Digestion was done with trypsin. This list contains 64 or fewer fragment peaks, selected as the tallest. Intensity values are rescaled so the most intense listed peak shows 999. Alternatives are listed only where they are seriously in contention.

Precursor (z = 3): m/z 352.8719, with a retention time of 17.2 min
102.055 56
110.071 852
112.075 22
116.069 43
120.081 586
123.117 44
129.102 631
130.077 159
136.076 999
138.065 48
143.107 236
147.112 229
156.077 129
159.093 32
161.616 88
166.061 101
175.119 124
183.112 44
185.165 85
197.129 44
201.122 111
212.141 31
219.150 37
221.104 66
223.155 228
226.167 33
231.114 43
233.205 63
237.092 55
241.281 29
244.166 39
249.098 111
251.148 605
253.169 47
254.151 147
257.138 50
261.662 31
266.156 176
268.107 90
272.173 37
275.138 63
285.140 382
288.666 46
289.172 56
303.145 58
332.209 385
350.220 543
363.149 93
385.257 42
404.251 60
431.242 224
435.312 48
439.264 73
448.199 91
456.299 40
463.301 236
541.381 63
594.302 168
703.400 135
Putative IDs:
* HLVLYFHK: 0.95
Mods: none | Matched intensity: 62%
Peaks accounted for:
102.055 56 unassigned
110.071 852 H immonium
112.075 22 unassigned
116.069 43 unassigned
120.081 586 F immonium
123.117 44 unassigned
129.102 631 y1-H2O
130.077 159 unassigned
136.076 999 Y immonium
138.065 48 unassigned
143.107 236 unassigned
147.112 229 y1
156.077 129 unassigned
159.093 32 unassigned
161.616 88 unassigned
166.061 101 unassigned
175.119 124 unassigned
183.112 44 unassigned
185.165 85 unassigned
197.129 44 unassigned
201.122 111 unassigned
212.141 31 unassigned
219.150 37 unassigned
221.104 66 unassigned
223.155 228 a2
226.167 33 unassigned
231.114 43 unassigned
233.205 63 unassigned
237.092 55 unassigned
241.281 29 unassigned
244.166 39 unassigned
249.098 111 unassigned
251.148 605 b2
253.169 47 unassigned
254.151 147 unassigned
257.138 50 unassigned
261.662 31 unassigned
266.156 176 unassigned
268.107 90 unassigned
272.173 37 unassigned
275.138 63 unassigned
285.140 382 unassigned
288.666 46 unassigned
289.172 56 unassigned
303.145 58 unassigned
332.209 385 b3-H2O
350.220 543 b3
363.149 93 unassigned
385.257 42 unassigned
404.251 60 unassigned
431.242 224 y3
435.312 48 unassigned
439.264 73 unassigned
448.199 91 int(YFH)
456.299 40 unassigned
463.301 236 b4
541.381 63 unassigned
594.302 168 y4
703.400 135 unassigned